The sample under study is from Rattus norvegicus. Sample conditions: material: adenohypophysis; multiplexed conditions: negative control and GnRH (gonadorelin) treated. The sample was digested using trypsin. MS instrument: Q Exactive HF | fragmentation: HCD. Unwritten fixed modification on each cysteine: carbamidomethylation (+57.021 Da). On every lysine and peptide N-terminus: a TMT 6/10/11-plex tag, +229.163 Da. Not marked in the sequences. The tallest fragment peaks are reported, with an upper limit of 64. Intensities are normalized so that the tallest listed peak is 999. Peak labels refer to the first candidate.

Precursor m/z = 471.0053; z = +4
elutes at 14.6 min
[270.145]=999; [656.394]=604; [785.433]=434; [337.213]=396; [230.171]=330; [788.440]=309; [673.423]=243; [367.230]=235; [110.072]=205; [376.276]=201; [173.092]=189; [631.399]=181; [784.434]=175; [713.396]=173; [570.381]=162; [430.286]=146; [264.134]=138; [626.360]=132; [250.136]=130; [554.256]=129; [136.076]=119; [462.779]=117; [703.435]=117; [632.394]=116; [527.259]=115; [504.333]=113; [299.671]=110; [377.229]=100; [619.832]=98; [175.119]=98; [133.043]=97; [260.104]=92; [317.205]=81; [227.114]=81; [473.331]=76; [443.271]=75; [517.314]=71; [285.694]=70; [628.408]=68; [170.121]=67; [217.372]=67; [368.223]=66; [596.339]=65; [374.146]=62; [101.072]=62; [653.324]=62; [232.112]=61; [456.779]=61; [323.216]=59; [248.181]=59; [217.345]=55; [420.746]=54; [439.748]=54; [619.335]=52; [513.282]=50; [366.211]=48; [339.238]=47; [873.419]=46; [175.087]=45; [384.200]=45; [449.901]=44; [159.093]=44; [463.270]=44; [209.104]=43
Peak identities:
376.28 → y1
504.33 → y2
632.39 → y3
703.44 → y4
420.75 → y5++
367.23 → b1
527.26 → b2
264.13 → b2++
619.34 → y8-H2O++
619.83 → y8-NH3++
339.24 → a1
101.07 → imm(Q)
110.07 → imm(H)
133.04 → imm(C(cam))
159.09 → imm(W)
230.17 → tag ion
Sequence: HCVQTWHAQQK, probability 0.99
Mods: only the fixed ones
Calculated monoisotopic mass: 1879.9881 Da
Cleavages seen: 7 of 10
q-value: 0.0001
Stretches of unproven order: V3-W6